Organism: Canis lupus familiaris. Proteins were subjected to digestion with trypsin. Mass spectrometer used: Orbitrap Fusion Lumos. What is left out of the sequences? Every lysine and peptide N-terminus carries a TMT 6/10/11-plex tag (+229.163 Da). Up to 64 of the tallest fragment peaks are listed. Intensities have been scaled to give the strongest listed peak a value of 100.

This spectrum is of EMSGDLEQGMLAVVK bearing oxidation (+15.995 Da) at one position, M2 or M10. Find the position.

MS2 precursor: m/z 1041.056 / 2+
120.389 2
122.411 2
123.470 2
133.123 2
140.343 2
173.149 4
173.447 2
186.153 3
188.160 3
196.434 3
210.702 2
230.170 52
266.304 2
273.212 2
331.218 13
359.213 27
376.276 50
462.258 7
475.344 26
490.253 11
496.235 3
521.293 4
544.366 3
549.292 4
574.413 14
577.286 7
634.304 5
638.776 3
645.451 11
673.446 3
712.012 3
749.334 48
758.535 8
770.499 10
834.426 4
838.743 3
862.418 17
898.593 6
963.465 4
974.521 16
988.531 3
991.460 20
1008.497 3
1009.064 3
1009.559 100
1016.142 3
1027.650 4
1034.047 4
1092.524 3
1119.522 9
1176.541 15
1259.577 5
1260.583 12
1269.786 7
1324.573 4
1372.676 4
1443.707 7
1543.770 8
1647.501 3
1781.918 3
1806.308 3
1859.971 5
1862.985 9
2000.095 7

Site = M10; peptide = EMSGDLEQGM[Oxidation]LAVVK. For b5 at 749.334, b6 at 862.418 and b7 at 991.460, M10 gives a match and placement on M2 gives none.

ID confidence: 0.99
Interpreted peaks: whole tag at 230.170 | a1 at 331.218 | b1 at 359.213 | y1 at 376.276 | a2 at 462.258 | y2 at 475.344 | b2 at 490.253 | a3 at 549.292 | y3 at 574.413 | b3 at 577.286 | b4 at 634.304 | y4 at 645.451 | b5 at 749.334 | y5 at 758.535 | a6 at 834.426 | b6 at 862.418 | y7-CH4SO at 898.593 | a7 at 963.465 | b7 at 991.460 | b8 at 1119.522 | b9 at 1176.541 | b10-CH4SO at 1259.577 | b12-CH4SO at 1443.707